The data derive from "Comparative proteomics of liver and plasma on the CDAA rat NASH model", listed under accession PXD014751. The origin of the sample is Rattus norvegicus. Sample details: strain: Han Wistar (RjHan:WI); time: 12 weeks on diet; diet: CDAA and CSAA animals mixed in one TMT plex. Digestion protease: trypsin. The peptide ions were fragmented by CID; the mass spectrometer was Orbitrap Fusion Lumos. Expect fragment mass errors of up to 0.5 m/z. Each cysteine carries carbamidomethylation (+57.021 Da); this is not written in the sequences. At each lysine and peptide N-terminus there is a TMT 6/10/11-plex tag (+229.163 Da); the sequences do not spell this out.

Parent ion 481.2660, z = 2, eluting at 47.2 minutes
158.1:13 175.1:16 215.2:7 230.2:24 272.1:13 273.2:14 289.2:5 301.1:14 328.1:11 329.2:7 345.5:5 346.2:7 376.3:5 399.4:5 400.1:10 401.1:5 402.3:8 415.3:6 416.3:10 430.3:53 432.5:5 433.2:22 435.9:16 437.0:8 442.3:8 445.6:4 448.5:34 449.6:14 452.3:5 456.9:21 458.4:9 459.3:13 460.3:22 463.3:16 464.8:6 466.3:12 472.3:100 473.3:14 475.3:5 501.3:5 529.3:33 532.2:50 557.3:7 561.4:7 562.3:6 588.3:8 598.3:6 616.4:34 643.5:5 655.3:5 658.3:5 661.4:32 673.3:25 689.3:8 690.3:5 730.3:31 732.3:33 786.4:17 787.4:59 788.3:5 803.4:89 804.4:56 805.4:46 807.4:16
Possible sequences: {"AEVSGGGR": "very high, 99%"}
Mods: only the fixed ones; Formula: C36[13C]4H69N12[15N]O14; Theoretical neutral mass: 960.5191 Da; Precursor mass error: -1.8 ppm; Intensity explained: 48%; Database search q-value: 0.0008; Protein: Large ribosomal subunit protein uL4m (Mrpl4, A6JNM9); Residues: 126-133; Precursor neutral mass: 960.517 Da
Identified fragments: 158.1 (y1-NH3); 175.1 (y1); 215.2 (y2-NH3); 272.1 (y3-NH3); 273.2 (a1); 289.2 (y3); 301.1 (b1); 346.2 (y4); 402.3 (a2); 415.3 (y5-H2O); 430.3 (b2); 433.2 (y5); 472.3 (parent-H2O(2+)); 501.3 (a3); 529.3 (b3); 532.2 (y6); 598.3 (b4-H2O); 616.4 (b4); 655.3 (b5-H2O); 661.4 (y7); 673.3 (b5); 730.3 (b6); 787.4 (b7); 788.3 (b7 M+1)